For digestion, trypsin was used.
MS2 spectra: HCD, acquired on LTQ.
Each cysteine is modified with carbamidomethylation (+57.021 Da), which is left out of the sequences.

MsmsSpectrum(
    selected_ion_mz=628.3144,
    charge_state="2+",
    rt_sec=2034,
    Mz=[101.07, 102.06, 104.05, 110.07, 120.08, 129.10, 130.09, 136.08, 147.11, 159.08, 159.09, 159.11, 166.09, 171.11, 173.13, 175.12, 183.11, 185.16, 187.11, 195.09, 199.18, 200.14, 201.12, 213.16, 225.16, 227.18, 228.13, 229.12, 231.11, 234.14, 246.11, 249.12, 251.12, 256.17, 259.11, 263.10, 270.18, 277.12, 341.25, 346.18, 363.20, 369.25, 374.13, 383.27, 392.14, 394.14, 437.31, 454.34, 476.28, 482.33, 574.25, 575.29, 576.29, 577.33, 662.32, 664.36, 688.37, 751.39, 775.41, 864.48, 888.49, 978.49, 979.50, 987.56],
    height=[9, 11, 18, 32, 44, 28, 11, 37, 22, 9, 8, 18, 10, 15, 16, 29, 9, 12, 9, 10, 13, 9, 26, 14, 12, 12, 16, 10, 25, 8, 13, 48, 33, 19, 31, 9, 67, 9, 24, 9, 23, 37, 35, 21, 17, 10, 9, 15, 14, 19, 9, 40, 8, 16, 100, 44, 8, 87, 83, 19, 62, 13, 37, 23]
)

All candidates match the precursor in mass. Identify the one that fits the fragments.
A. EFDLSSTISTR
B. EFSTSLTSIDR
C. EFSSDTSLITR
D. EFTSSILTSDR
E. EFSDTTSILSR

A; EFDLSSTISTR. Count of matched b and y ions: 10 for A, 3 for B, 3 for C, 3 for D and 3 for E.

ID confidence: 99%
Interpreted peaks: 102.06 a1 | 120.08 Imm-F | 175.12 y1 | 249.12 a2 | 259.11 b2-H2O | 277.12 b2 | 363.20 y3 | 374.13 b3-H2O | 392.14 b3 | 476.28 y4 | 574.25 b5-H2O | 577.33 y5 | 664.36 y6 | 751.39 y7 | 864.48 y8 | 979.50 y9
Another precursor seems to contribute: LGVVLLSGGQGTR, charge 2, m/z 628.87; its peaks: 171.11 b2 | 270.18 b3 | 369.25 b4 | 482.33 b5 | 575.29 y6 | 662.32 y7 | 775.41 y8 | 888.49 y9 | 987.56 y10